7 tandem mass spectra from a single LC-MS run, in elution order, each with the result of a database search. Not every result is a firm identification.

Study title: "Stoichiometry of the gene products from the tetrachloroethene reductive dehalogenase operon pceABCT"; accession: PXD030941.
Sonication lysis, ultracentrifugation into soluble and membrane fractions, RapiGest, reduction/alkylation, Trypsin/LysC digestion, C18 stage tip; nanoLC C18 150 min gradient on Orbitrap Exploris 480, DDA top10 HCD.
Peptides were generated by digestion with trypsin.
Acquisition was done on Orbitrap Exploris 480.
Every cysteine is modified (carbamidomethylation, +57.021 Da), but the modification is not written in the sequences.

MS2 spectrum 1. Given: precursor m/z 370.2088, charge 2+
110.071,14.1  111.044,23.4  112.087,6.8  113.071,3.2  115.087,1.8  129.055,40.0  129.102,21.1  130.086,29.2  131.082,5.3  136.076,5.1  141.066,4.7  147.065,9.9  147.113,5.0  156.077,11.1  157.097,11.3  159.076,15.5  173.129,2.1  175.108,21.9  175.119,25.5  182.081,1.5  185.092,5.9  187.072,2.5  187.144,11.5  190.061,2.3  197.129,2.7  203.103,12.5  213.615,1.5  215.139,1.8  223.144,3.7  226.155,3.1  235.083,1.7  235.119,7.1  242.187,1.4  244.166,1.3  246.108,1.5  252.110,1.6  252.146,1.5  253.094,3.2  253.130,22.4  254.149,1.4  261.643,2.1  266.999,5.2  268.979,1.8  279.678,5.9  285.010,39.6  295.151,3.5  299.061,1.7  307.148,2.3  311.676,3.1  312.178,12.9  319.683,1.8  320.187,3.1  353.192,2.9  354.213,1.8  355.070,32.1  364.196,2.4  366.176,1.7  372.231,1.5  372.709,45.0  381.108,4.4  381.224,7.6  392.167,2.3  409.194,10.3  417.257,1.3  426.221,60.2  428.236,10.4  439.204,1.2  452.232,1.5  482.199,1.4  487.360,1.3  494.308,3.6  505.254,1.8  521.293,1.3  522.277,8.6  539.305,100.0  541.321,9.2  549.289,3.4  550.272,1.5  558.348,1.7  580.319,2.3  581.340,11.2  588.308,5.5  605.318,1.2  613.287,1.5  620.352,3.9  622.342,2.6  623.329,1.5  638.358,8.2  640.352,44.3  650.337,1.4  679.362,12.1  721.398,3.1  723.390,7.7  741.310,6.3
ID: TGSIKPH
Estimated confidence: 85%
Calculated monoisotopic mass: 738.4024 Da; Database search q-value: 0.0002; Measured neutral mass: 738.403 Da
Fragment ions: {"imm(H)": 110.071, "a2": 131.082, "b2-H2O": 141.066, "y1": 156.077, "b2": 159.076, "y2-H2O": 235.119, "b3": 246.108, "y2": 253.130, "y6^2": 319.683, "y3-NH3": 364.196, "y3": 381.224, "y4": 494.308, "y5": 581.340, "y6-H2O": 620.352, "y6": 638.358}

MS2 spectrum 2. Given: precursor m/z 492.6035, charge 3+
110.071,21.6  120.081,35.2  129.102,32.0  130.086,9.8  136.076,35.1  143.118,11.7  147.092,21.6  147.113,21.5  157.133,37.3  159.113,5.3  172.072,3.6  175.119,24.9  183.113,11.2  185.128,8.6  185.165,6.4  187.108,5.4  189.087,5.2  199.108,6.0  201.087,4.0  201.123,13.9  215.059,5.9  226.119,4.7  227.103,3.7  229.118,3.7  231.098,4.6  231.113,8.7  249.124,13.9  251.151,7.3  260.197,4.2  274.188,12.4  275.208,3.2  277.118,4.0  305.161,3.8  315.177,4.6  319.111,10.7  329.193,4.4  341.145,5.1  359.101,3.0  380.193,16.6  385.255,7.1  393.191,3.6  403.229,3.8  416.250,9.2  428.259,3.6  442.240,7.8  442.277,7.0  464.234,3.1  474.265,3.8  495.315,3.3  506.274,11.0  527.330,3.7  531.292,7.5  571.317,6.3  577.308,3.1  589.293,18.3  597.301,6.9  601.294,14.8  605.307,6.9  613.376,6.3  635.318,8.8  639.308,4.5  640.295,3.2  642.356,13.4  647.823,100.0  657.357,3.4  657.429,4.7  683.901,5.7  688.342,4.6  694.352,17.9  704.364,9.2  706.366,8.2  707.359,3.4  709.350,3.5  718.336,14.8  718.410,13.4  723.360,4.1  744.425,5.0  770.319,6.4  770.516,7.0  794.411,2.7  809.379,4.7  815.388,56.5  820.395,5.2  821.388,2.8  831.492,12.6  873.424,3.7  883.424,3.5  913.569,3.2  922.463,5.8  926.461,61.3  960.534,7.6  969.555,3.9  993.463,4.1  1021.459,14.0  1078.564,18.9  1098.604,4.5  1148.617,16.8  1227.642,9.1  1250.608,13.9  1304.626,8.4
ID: EVVSTELSQDLKK
Estimated confidence: 90%
Calculated monoisotopic mass: 1474.7879 Da; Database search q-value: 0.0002; Measured neutral mass: 1474.789 Da
Fragment ions: {"y1-H2O": 129.102, "y1-NH3": 130.086, "y1": 147.113, "a2": 201.123, "b2": 229.118, "y2": 275.208, "y7^2": 416.250, "y9^2": 531.292, "y6": 718.410, "y7": 831.492, "y8": 960.534, "y10": 1148.617}

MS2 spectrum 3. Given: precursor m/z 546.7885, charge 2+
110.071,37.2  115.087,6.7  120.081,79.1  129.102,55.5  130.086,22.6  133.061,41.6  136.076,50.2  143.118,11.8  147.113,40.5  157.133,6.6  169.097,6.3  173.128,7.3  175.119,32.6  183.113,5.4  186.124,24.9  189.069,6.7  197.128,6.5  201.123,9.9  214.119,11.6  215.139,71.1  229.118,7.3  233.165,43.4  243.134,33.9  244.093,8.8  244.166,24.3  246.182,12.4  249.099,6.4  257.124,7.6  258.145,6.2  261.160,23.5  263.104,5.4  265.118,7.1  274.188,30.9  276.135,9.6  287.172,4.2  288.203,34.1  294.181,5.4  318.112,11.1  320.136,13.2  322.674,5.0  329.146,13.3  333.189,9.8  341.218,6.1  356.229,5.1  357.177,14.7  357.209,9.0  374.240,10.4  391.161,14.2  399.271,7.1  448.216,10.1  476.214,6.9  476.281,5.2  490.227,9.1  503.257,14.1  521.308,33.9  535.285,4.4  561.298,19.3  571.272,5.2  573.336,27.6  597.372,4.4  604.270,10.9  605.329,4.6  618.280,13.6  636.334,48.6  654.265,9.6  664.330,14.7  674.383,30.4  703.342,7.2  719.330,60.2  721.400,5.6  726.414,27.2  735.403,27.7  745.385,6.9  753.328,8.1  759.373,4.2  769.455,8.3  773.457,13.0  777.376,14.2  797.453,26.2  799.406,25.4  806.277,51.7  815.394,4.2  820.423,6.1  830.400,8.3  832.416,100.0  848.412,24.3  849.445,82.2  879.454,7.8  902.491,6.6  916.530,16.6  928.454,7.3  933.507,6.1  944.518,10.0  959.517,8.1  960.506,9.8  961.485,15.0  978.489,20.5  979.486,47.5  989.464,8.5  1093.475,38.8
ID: MGEVILDSAR with an M+2 precursor
Estimated confidence: 90%
Calculated monoisotopic mass: 1089.5488 Da; Measured neutral mass: 1091.562 Da (M+2 peak)
Fragment ions: {"y1": 175.119, "b2": 189.069, "b3": 318.112, "y3": 333.189, "y4": 448.216, "y5": 561.298, "y6": 674.383, "y7": 773.457, "y8": 902.491, "y9": 959.517}

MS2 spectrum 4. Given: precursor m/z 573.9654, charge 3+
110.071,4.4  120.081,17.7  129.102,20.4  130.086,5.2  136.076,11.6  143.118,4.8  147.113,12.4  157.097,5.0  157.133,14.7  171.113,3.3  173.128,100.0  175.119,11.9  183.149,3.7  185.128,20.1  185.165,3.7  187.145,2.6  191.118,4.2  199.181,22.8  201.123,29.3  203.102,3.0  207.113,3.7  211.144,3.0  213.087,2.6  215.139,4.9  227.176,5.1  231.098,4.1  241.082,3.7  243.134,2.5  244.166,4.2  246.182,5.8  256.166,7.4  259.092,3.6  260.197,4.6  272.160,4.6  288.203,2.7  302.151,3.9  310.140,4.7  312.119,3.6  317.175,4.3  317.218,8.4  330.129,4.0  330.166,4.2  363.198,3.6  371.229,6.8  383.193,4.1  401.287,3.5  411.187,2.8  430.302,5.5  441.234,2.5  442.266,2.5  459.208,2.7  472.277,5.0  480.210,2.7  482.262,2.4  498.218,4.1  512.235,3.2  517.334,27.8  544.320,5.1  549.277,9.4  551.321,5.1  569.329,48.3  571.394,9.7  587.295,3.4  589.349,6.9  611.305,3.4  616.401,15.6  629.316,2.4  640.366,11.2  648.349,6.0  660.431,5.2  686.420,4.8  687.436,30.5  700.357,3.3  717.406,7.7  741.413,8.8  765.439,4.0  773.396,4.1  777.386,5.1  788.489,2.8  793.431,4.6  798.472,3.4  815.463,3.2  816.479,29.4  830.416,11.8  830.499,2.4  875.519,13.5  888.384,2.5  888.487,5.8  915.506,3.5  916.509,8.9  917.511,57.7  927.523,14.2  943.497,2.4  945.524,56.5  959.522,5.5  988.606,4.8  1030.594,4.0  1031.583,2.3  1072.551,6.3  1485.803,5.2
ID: AYLRPGDGIEVWTSR
Estimated confidence: 90%
Calculated monoisotopic mass: 1718.8740 Da; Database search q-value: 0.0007; Measured neutral mass: 1718.874 Da
Fragment ions: {"imm(Y)": 136.076, "y1": 175.119, "a2": 207.113, "y3": 363.198, "y4": 549.277, "b6-H2O": 640.366, "y5": 648.349, "b7": 773.396, "y6": 777.386, "b8": 830.416, "a9": 915.506, "b9": 943.497, "b10": 1072.551, "y13": 1485.803}

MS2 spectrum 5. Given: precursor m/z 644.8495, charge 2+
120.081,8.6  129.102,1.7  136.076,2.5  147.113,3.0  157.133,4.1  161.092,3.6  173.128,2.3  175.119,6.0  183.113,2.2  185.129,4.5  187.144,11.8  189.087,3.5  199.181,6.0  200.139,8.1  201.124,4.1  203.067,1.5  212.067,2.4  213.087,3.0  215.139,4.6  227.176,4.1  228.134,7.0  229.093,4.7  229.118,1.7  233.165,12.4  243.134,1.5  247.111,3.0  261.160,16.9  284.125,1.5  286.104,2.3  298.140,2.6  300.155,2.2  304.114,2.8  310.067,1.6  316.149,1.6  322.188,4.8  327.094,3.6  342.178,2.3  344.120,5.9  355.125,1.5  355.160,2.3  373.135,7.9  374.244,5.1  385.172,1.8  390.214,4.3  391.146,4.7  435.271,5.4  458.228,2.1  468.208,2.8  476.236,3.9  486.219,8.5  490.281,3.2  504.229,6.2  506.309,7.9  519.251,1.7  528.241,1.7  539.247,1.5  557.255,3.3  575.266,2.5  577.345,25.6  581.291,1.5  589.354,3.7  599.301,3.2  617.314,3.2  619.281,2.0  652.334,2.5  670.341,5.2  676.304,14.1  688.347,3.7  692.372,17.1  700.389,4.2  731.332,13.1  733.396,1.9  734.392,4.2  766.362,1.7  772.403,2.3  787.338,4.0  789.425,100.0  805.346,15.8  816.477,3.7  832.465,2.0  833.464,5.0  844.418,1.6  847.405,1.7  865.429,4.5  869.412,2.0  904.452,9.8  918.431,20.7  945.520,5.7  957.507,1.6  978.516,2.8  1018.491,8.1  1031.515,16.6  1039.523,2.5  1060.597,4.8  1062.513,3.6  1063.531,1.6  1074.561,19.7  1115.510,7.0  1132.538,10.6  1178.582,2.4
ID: TIEENLVMALR
Estimated confidence: 70%
Measured neutral mass: 1287.684 Da
Fragment ions: {"y1": 175.119, "a2": 187.144, "b2": 215.139, "y4": 490.281, "y5": 589.354, "y7": 816.477, "y8": 945.520, "y9": 1074.561}

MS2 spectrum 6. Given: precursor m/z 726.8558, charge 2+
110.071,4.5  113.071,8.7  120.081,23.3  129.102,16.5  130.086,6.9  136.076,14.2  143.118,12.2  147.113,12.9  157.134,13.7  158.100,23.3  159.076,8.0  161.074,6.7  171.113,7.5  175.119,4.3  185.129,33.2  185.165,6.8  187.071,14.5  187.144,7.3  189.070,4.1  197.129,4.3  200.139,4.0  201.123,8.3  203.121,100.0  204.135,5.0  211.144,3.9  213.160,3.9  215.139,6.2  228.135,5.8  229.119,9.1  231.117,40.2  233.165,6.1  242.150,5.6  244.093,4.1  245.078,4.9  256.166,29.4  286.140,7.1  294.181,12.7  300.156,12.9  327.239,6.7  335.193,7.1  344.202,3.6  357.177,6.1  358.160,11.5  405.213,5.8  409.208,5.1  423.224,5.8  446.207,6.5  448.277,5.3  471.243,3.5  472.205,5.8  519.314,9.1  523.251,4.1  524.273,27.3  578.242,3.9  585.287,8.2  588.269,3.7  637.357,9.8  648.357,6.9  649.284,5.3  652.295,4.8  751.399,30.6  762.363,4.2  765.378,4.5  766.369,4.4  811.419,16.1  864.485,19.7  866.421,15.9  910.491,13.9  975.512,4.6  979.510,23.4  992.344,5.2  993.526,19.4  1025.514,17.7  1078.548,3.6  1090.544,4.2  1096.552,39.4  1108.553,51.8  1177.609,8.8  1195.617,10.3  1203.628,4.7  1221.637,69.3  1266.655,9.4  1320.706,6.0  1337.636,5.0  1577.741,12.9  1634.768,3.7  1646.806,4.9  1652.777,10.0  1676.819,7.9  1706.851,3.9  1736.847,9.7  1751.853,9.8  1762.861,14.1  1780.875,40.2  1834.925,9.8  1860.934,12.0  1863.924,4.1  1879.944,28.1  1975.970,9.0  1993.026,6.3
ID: GMDGILTLENFDK
Estimated confidence: 90%
Calculated monoisotopic mass: 1451.6966 Da; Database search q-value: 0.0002; Measured neutral mass: 1451.697 Da
Fragment ions: {"imm(F)": 120.081, "y1-H2O": 129.102, "y1-NH3": 130.086, "y1": 147.113, "a2": 161.074, "b2": 189.070, "y3": 409.208, "y4": 523.251, "y5": 652.295, "y6": 765.378, "y7": 866.421, "y8": 979.510}

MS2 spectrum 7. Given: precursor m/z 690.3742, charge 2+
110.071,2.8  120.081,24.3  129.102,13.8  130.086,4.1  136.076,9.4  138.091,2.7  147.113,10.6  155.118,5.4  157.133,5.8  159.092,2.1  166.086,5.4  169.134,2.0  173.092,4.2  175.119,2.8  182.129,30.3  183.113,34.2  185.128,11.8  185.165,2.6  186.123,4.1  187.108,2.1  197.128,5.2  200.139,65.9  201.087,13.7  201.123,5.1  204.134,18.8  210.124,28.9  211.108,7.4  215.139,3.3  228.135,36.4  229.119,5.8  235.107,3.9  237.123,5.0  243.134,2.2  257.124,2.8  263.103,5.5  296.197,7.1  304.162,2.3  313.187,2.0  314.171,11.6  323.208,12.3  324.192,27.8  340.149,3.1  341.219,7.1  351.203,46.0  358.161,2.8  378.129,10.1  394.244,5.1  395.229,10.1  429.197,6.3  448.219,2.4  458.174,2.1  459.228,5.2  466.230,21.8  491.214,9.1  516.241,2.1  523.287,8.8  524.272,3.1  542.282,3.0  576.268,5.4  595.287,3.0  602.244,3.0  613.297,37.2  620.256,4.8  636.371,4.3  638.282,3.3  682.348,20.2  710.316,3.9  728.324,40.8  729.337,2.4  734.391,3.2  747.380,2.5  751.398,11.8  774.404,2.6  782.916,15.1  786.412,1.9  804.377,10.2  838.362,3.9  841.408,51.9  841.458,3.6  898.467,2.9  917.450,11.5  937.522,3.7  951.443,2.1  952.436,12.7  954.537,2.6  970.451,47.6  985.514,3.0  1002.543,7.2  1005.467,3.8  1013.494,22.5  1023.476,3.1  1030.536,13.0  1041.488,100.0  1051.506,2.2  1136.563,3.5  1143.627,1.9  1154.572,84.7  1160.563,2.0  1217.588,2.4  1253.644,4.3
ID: unassigned
Measured neutral mass: 1378.734 Da